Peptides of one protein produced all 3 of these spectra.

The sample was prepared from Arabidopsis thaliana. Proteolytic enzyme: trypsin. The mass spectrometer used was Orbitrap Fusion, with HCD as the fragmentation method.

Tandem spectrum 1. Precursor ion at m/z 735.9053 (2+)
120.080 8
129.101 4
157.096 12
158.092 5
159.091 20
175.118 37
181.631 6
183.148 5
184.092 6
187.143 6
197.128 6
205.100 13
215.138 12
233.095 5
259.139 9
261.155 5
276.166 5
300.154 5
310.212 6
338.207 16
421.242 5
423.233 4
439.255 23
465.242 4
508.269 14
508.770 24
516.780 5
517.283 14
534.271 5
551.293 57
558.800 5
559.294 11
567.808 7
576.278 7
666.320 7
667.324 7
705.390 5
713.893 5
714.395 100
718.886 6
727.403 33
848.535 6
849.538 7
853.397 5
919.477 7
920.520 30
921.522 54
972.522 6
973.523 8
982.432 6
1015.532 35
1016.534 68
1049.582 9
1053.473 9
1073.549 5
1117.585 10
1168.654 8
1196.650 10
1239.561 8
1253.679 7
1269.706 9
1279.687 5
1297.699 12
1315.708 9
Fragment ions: 551.293 y4 | 175.118 y1 | 1015.532 y8-NH3 | 920.520 b8 | 439.255 b4 | 338.207 b3 | 508.269 y8-NH3²⁺ | 259.139 y2-NH3 | 120.080 immonium F | 666.320 y5 | 197.128 a2 | 310.212 a3 | 516.780 y8²⁺ | 158.092 y1-NH3 | 534.271 y4-NH3 | 421.242 b4-H2O | 276.166 y2 | 423.233 y3
Putative IDs:
1. [-17.0265]-QLLTPLRDQFTR	0.99

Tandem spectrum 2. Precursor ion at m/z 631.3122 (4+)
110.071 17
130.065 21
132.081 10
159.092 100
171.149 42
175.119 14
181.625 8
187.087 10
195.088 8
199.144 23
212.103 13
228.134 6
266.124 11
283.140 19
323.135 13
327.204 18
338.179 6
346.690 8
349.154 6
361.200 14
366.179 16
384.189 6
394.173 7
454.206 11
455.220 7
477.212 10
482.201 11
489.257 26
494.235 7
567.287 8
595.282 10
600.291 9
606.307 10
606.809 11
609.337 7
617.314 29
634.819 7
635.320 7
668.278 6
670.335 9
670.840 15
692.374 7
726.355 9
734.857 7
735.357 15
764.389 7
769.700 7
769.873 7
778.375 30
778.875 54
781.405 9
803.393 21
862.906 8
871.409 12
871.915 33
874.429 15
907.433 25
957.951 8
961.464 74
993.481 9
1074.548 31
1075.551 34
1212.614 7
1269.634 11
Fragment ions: 159.092 immonium W | 961.464 y7 | 778.875 y13²⁺ iso1 | 171.149 a2 | 1075.551 y8 iso1 | 1074.548 y8 | 778.375 y13²⁺ | 617.314 y4 | 489.257 y3 | 199.144 b2 | 803.393 y5 | 283.140 internal PNA | 327.204 b3 | 110.071 immonium H | 874.429 y6 | 670.840 y11²⁺ iso1 | 361.200 y2 | 175.119 y1 | 212.103 internal PN | 871.409 y14²⁺ | 266.124 internal AGH | 606.809 y9²⁺ iso1 | 606.307 y9²⁺ | 600.291 y4-NH3 | 670.335 y11²⁺ | 195.088 internal GH | 862.906 y14-NH3²⁺ | 609.337 b6 | 764.389 b8-NH3 | 734.857 y12²⁺ | 635.320 y10²⁺ iso1 | 634.819 y10²⁺ | 692.374 b7-H2O | 228.134 internal VQ | 384.189 internal PNAT
Putative IDs:
1. VVQPNATAWSEAGHISAWQQWR	0.99

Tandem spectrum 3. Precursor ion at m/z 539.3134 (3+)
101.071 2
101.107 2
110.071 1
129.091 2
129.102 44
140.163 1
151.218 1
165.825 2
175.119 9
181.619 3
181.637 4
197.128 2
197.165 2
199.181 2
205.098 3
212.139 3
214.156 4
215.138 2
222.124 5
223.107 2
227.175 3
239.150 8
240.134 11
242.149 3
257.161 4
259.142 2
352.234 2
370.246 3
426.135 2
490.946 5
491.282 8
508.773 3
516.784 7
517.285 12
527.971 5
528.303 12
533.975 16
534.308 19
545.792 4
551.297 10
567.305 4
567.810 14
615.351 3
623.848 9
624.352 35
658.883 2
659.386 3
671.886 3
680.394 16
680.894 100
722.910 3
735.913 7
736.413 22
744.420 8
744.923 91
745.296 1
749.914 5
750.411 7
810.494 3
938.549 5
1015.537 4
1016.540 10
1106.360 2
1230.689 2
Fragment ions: 680.394 y11²⁺ | 240.134 b2-NH3 | 551.297 y4 | 175.119 y1 | 623.848 y10²⁺ | 239.150 b2-H2O | 744.420 y12²⁺ | 735.913 y12-NH3²⁺ | 516.784 y8²⁺ | 1015.537 y8-NH3 | 257.161 b2 | 567.305 y9²⁺ | 671.886 y11-NH3²⁺ | 370.246 b3 | 101.071 immonium Q | 259.142 y2-NH3 | 352.234 b3-H2O | 101.107 a1
Putative IDs:
1. KQLLTPLRDQFTR	0.99

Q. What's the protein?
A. Beta-galactosidase (lacZ, P00722, Escherichia coli).

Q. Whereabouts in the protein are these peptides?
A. VVQPNATAWSEAGHISAWQQWR (701-722), KQLLTPLRDQFTR (775-787), QLLTPLRDQFTR (776-787).

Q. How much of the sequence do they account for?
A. 35 of the 1024 residues, or 3%.